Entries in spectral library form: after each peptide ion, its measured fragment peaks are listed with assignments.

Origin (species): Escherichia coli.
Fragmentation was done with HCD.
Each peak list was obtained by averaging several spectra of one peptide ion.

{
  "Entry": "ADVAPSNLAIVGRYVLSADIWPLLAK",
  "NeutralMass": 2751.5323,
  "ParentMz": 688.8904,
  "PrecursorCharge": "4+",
  "ions": [[1556.846, 19], [1240.650, 9], [1170.649, 14], [1169.606, 14], [1150.166, 9, "y21(2+)"], [1145.634, 17], [1113.631, 13, "y10"], [1075.599, 9], [1056.522, 60], [1026.602, 9, "y9"], [993.084, 25, "y18(2+)"], [961.513, 19], [957.566, 29, "y17(2+)"], [955.562, 22, "y8"], [927.480, 13], [901.024, 23, "y16(2+)"], [897.516, 41], [862.443, 18], [851.492, 15, "y15(2+)"], [840.549, 13], [826.479, 59], [812.453, 12], [778.927, 20], [772.778, 8], [768.386, 11, "b8"], [755.442, 62], [736.904, 8], [727.452, 72, "y6"], [699.369, 14], [684.405, 70], [656.342, 11], [655.301, 10, "b7"], [632.375, 9], [620.826, 26], [596.342, 8, "int PSNLAI"], [585.828, 11], [585.336, 95], [570.326, 14], [541.372, 100, "y5"], [536.301, 10], [519.291, 10], [514.300, 40], [499.289, 14], [412.219, 15, "int PSNL"], [395.266, 10, "int PLLA"], [386.204, 12, "int SNLA"], [385.257, 19], [384.224, 10], [358.161, 8], [357.177, 23, "b4"], [355.716, 8, "y6-17(2+)"], [331.234, 17, "y3"], [324.229, 15, "int PLL"], [299.136, 20, "int PSN"], [286.140, 66, "b3"], [274.103, 9, "int SAD"], [272.173, 22], [258.145, 15, "a3"], [255.145, 8], [218.150, 15, "y2"], [211.145, 17, "int PL"], [201.124, 13, "y2-17"], [200.140, 11, "y2-18"], [199.181, 9]]
}
Posterior probability: 0.99

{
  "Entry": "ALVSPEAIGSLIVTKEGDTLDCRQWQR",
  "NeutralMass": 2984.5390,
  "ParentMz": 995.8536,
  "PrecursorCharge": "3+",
  "ions": [[1351.680, 12, "y24(2+)"], [1308.665, 37, "y23(2+) 13C"], [1308.158, 17, "y23(2+)"], [1205.581, 17, "y9"], [1195.616, 15, "y21(2+) 13C"], [1195.115, 9, "y21(2+)"], [1159.596, 15, "y20(2+)"], [1103.057, 53, "y19(2+)"], [1094.548, 15, "y19-17(2+)"], [1074.542, 12, "y18(2+)"], [1031.026, 10, "y17(2+)"], [974.489, 17, "y16(2+)"], [917.945, 14, "y15(2+)"], [876.423, 38, "y6"], [859.398, 8, "y6-17"], [720.322, 9], [689.315, 7, "y11(2+)"], [617.315, 7, "y4"], [603.295, 15, "y9(2+)"], [438.715, 12, "y6(2+)"], [431.214, 35], [413.202, 14, "int VSPE"], [385.170, 21, "int SPEA"], [383.228, 9], [353.217, 6, "b4-18"], [326.189, 8], [314.134, 20, "int SPE"], [298.139, 58, "int PEA"], [296.123, 7, "int SPE-18"], [284.196, 22, "b3"], [244.092, 7], [240.134, 13], [239.175, 7], [227.102, 42, "int PE"], [226.118, 13], [215.139, 10, "int TL"], [201.087, 9, "int EA"], [199.107, 24, "int PE-28"], [197.128, 8, "int TL-18"], [187.107, 26, "int VS"], [185.164, 6], [185.128, 100, "b2"], [185.092, 19, "int SP"], [183.149, 7], [181.097, 7], [175.119, 26, "y1"], [169.133, 7], [169.097, 9, "int VS-18"], [159.091, 7, "imm. W"], [157.133, 74, "a2"], [157.097, 11, "int SP-28"], [155.081, 10], [137.116, 23], [136.076, 53], [129.102, 37], [129.066, 7], [120.081, 38], [118.998, 14], [115.087, 11], [110.071, 27], [102.055, 12, "imm. E"], [101.071, 11, "imm. Q"], [92.563, 9], [90.095, 19]]
}
Posterior probability: 0.99

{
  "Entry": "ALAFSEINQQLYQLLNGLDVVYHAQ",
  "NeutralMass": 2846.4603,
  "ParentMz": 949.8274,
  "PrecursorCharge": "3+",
  "ions": [[2781.671, 10], [2430.020, 11], [2298.980, 11], [1370.662, 10], [1289.650, 10], [1228.629, 19, "y11"], [1215.626, 31, "b11"], [1198.590, 10], [1115.552, 62, "y10"], [1104.562, 13], [1102.554, 13, "b10"], [1098.528, 15, "y10-17"], [1095.619, 10], [1080.532, 14], [1079.564, 14], [1061.542, 16], [969.497, 11], [920.434, 10], [877.422, 17], [872.471, 13], [836.453, 11], [831.398, 51, "y7"], [773.368, 10], [762.397, 10], [753.413, 40], [740.362, 60], [732.394, 18, "b7"], [716.372, 18, "y6"], [627.321, 12], [619.307, 21, "b6"], [617.303, 50, "y5"], [591.311, 40, "a6"], [551.777, 11], [518.235, 64, "y4"], [504.757, 14], [478.229, 42], [472.244, 13], [460.219, 14], [454.231, 10], [433.215, 9], [395.266, 11], [367.207, 9], [364.187, 16], [355.172, 80, "y3"], [301.129, 17, "int YH"], [299.173, 15], [292.129, 45, "int YQ"], [282.182, 13], [273.120, 11], [256.165, 56, "b3"], [251.103, 32], [245.185, 12], [242.149, 14, "int QL"], [223.470, 19], [223.108, 17], [209.103, 37, "int HA"], [185.129, 78, "b2"], [169.097, 16], [157.133, 19, "a2"], [136.076, 100, "imm. Y"], [129.102, 9], [120.081, 60, "imm. F"], [110.072, 31, "imm. H"], [101.072, 33, "imm. Q"]]
}
Posterior probability: 0.99